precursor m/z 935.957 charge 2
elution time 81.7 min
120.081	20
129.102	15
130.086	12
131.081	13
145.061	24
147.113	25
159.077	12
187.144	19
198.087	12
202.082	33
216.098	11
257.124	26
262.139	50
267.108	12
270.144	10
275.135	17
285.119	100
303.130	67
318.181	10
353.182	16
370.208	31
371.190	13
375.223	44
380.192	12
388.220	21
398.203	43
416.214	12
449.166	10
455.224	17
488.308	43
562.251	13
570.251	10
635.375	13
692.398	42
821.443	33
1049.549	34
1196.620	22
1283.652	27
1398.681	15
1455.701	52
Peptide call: SGGTLGDSFLDEGFLLDK
Confidence in the match: firm
Other contenders: -
Modified residues: none; Matched intensity: 85%; Cleavages seen: 15 of 17; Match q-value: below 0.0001; Protein: T-complex protein 1 subunit beta (CCT2, Q9W392); Position in protein: 205-222; Organism: Drosophila melanogaster; Precursor neutral mass: 1869.899 Da; Order taken from the database: S1-G2, L10-D11
Labelled peaks:
- 285.119: b4-H2O
- 303.130: b4
- 1455.701: y13
- 262.139: y2
- 375.223: y3
- 488.308: y4
- 398.203: b5-H2O
- 692.398: y6
- 1049.549: y9
- 821.443: y7
- 202.082: b3
- 1283.652: y11
- 147.113: y1
- 145.061: b2
- 1196.620: y10
- 388.220: a5
- 120.081: immonium F
- 455.224: b6-H2O
- 275.135: a4
- 1398.681: y12
- 129.102: y1-H2O
- 131.081: int(GT-CO)
- 635.375: y5
- 416.214: b5
- 159.077: int(GT)
- 130.086: y1-NH3
- 198.087: int(GGT-H2O)
- 216.098: int(GGT)
- 318.181: int(GFL)
- 570.251: b7-H2O
- 449.166: int(DEGF)

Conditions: Sampled organism(s): Drosophila melanogaster. Enzyme used for proteolysis: trypsin. The fragmentation method was HCD, and the measurements were made on Q Exactive.